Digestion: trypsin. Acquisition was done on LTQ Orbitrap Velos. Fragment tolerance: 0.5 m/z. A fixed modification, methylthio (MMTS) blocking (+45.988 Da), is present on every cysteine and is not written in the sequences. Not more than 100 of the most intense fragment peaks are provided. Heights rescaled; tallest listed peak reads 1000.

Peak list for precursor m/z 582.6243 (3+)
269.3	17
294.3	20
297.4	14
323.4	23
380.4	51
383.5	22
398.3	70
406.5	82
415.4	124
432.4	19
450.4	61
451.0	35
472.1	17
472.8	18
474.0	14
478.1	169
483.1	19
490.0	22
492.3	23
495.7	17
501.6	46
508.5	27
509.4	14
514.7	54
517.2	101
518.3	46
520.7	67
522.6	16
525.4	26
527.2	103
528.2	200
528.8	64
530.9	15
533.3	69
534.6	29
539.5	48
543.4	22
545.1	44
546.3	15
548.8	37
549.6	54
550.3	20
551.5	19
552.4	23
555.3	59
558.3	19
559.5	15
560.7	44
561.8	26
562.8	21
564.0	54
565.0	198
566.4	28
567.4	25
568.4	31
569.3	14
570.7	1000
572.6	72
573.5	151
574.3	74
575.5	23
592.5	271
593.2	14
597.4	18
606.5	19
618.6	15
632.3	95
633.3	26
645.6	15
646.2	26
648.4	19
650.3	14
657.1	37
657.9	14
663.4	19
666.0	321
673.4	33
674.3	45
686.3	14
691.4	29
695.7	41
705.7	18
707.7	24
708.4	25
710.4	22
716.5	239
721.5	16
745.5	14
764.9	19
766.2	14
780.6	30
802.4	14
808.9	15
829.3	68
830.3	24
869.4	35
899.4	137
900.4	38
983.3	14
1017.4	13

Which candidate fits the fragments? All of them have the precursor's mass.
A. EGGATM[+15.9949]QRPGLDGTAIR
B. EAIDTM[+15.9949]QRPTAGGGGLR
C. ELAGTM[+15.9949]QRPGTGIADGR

Pick A, EGGATM[+15.9949]QRPGLDGTAIR. b and y ions that find a matching peak: 16 for A, 3 for B and 7 for C.

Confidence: very strong, 99%
Fragment assignments: 450.4 is y9++ | 478.1 is y13+++ | 517.2 is y5 | 518.3 is y5 M+1 | 528.2 is y10++ | 592.5 is y11++ | 632.3 is y6 | 633.3 is y6 M+1 | 666.0 is y12++ | 716.5 is y13++ | 899.4 is y9 | 900.4 is y9 M+1